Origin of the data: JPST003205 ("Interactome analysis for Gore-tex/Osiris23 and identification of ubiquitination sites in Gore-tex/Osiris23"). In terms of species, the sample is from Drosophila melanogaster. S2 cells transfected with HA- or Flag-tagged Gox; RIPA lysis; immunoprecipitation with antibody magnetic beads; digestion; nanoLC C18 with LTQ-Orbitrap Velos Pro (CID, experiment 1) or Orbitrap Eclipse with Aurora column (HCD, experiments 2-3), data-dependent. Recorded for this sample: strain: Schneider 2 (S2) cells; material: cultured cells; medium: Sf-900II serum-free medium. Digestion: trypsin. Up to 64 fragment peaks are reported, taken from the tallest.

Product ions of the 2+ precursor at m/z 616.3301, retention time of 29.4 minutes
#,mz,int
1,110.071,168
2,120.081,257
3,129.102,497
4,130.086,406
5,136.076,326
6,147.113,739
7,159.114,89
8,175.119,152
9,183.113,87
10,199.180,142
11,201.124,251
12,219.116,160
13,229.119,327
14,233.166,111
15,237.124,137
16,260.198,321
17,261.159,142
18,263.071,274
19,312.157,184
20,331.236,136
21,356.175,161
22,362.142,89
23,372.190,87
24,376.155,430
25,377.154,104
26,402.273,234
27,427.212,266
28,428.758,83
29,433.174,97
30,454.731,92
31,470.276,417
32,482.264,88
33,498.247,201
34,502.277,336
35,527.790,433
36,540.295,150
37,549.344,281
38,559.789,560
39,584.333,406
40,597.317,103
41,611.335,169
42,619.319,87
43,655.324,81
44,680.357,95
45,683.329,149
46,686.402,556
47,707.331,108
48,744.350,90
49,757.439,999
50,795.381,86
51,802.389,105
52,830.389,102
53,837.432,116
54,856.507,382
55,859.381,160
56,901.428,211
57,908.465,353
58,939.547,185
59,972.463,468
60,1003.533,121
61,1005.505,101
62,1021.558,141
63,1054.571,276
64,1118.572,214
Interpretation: IDM(ox)VAHFAALK
Confidence: high, 99%
Lower-ranked matches: none close
Molecular formula: C56H90N14O15S
Calculated monoisotopic mass: 1230.6431 Da
Bond coverage: 10 of 10
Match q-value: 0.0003
Precursor neutral mass: 1230.646 Da
Marked peaks: y1 147.11 | y2 260.20 | y3 331.24 | y4 402.27 | y5 549.34 | y6 686.40 | y7 757.44 | y8 856.51 | y8++ 428.76 | y9++ 502.28 | y10 1118.57 | y10++ 559.79 | b2 229.12 | b3 376.16 | b7 830.39 | b8 901.43 | b9 972.46 | y1-H2O 129.10 | y1-NH3 130.09 | y9-CH4SO 939.55 | y9-CH4SO++ 470.28 | y10-CH4SO 1054.57 | y10-CH4SO++ 527.79 | b3-CH4SO 312.16 | b5-CH4SO 482.26 | b6-CH4SO 619.32 | b8-CH4SO 837.43 | b9-CH4SO 908.47 | a2 201.12 | p-CH4SO++ 584.33 | internal-FA 219.12 | internal-DM(ox) 263.07 | internal-AHF 356.18 | internal-DM(ox)V 362.14 | internal-AHFA 427.21 | internal-DM(ox)VA 433.17 | H immonium 110.07 | F immonium 120.08